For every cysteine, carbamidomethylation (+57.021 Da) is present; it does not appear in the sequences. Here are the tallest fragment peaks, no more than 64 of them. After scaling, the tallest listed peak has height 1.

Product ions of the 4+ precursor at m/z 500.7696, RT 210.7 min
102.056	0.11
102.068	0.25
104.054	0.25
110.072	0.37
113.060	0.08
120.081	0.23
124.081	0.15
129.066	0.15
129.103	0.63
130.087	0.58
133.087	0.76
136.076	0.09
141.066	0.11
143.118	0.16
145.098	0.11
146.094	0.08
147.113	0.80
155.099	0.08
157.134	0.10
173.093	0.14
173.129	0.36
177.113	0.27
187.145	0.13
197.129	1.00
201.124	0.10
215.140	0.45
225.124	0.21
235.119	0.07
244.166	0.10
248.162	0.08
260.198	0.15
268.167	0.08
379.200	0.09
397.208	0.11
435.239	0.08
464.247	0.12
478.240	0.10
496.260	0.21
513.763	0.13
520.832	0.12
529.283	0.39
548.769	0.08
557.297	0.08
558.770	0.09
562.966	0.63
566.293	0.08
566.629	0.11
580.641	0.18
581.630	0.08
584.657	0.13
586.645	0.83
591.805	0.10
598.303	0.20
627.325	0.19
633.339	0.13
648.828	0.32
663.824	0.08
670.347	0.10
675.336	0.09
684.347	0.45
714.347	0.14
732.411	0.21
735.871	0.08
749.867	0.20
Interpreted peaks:
102.06,a1
104.05,immonium M
110.07,immonium H
129.10,y1-H2O
130.09,y1-NH3
145.10,AT-CO internal
147.11,y1
173.09,AT internal
173.13,TV-CO internal
201.12,TV internal
215.14,a2
225.12,b2-H2O
260.20,y2
397.21,b4-H2O
435.24,y7²⁺
496.26,y12³⁺
529.28,y13³⁺
557.30,b10-H2O²⁺
558.77,y9²⁺
562.97,y14³⁺
566.29,b10²⁺
586.65,y15³⁺
633.34,y5
732.41,y6
Rank 1: ELATVRTICSHVQNMIK - 99%
Monoisotopic mass: 1999.0343 Da; Precursor mass error: +7.5 ppm; Backbone bonds with an ion: 10 of 16; Protein: Large ribosomal subunit protein uL6 (RPL9, P32969); Location: 66-82; Precursor neutral mass: 1999.049 Da

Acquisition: Source organism: Homo sapiens. Sample details: material: colorectal tissue, microdissected cells (FFPE); clinical group: cancer. Proteins were cut into peptides with trypsin. The spectra were recorded with HCD fragmentation.